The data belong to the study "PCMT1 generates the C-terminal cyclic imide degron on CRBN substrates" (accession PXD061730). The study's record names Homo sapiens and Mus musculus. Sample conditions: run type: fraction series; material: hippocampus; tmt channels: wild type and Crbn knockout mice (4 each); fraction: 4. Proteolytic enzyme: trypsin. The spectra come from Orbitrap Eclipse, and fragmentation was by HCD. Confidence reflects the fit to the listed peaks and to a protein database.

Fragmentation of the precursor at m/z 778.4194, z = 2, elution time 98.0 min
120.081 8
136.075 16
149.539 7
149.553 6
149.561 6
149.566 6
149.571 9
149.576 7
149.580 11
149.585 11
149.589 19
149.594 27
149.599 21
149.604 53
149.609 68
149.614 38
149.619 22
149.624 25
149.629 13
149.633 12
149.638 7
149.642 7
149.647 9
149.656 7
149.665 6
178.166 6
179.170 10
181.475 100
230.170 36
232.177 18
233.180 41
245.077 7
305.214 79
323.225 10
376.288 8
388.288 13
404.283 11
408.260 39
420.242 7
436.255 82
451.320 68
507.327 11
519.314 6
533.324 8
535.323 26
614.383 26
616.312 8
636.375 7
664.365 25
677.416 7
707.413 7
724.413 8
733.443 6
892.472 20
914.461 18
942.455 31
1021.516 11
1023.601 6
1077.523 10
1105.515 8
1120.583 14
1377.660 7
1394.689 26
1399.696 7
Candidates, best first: {"[TMTpro]-MVEDYYK[TMTpro]": "fairly confident"}
Modifications: a TMTpro tag on the N-terminus and a TMTpro tag on K7 | Error: -0.4 ppm | Intensity explained: 39% | Cleavages seen: 5 of 6 | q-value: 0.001
Interpreted peaks: b1 at 436.255, tag ion at 305.214, y1 at 451.320, a1 at 408.260, b5 at 942.455, b2 at 535.323, y2 at 614.383, b3 at 664.365, y4 at 892.472, a5 at 914.461, immonium Y at 136.075, y6 at 1120.583, y5 at 1021.516, a2 at 507.327, a6 at 1077.523, b6 at 1105.515, a3 at 636.375